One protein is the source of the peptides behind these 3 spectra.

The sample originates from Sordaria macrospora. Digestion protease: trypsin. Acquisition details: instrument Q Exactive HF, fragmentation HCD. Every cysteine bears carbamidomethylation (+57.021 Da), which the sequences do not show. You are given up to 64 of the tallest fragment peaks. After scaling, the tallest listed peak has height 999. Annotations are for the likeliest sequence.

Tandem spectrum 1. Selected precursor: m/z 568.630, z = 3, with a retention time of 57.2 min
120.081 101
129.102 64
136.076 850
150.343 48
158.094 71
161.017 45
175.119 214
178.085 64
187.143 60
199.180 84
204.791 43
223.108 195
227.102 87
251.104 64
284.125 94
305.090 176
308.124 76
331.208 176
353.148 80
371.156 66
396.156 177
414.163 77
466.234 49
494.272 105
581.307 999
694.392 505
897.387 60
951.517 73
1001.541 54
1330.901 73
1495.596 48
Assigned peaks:
136.076 → imm(Y)
158.094 → y1-NH3
175.119 → y1
223.108 → a2
227.102 → PE internal
251.104 → b2
284.125 → PEG internal
308.124 → SYG internal
331.208 → y3
371.156 → PEGS internal
396.156 → b3-H2O
414.163 → b3
494.272 → y4
581.307 → y5
694.392 → y6
897.387 → b8
951.517 → y9
Best candidate: YSYIPEGSLISYGVR
Confidence: almost certain

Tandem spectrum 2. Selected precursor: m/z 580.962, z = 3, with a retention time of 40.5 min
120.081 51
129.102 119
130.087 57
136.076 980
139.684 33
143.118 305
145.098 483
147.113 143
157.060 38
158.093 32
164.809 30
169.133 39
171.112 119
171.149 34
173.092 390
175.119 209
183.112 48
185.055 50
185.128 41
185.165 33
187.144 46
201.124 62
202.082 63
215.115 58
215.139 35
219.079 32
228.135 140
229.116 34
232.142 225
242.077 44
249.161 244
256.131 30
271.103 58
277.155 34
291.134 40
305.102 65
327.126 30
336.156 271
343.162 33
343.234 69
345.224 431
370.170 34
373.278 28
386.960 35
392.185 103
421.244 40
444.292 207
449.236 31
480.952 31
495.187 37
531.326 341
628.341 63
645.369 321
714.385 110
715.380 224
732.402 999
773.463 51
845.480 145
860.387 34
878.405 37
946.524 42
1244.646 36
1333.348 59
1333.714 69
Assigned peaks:
136.076 → imm(Y)
143.118 → IG-CO internal
145.098 → a2
158.093 → y1-NH3
171.112 → IG internal
173.092 → b2
175.119 → y1
183.112 → IS-H2O internal
187.144 → TI-CO internal
201.124 → IS internal
202.082 → SN internal
215.115 → y2-NH3
215.139 → TI internal
229.116 → ID internal
232.142 → y2
249.161 → YI-CO internal
277.155 → YI internal
336.156 → b3
345.224 → y3
392.185 → YID internal
421.244 → a4
444.292 → y4
449.236 → b4
531.326 → y5
628.341 → y6-NH3
645.369 → y6
714.385 → y7-H2O
715.380 → y7-NH3
732.402 → y7
845.480 → y8
946.524 → y9
Best candidate: TAYIDSGSTISNSVIGR
Confidence: highly likely

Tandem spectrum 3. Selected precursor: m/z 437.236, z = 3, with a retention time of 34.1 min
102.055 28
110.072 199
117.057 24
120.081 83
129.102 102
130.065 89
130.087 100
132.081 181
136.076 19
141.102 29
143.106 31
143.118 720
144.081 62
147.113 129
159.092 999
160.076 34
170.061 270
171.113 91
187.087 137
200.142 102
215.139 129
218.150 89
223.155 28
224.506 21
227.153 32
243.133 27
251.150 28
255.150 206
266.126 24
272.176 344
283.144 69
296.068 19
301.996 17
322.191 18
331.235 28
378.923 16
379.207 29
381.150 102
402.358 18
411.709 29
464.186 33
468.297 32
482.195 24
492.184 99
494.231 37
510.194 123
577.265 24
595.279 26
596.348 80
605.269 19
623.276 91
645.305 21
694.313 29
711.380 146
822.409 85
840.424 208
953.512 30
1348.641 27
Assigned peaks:
102.055 → imm(E)
110.072 → imm(H)
129.102 → y1-H2O
130.087 → y1-NH3
143.118 → a2
147.113 → y1
159.092 → imm(W)
171.113 → b2
215.139 → IE-CO internal
218.150 → y2
223.155 → HI-CO internal
243.133 → IE internal
251.150 → HI internal
266.126 → GAH internal
331.235 → y3
379.207 → GAHI internal
381.150 → DGAH internal
411.709 → y8-H2O++
468.297 → y4
596.348 → y6
711.380 → y7
822.409 → y8-H2O
840.424 → y8
953.512 → y9
Best candidate: GLWIEDGAHIAK
Confidence: almost certain

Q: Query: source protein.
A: Mannose-1-phosphate guanyltransferase (SMACR_08304, A0A8S8ZQ17).

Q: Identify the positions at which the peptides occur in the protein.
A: GLWIEDGAHIAK (333-344), TAYIDSGSTISNSVIGR (356-372), YSYIPEGSLISYGVR (413-427).

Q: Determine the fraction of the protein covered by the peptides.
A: Coverage: 44 of 744 residues, 6%.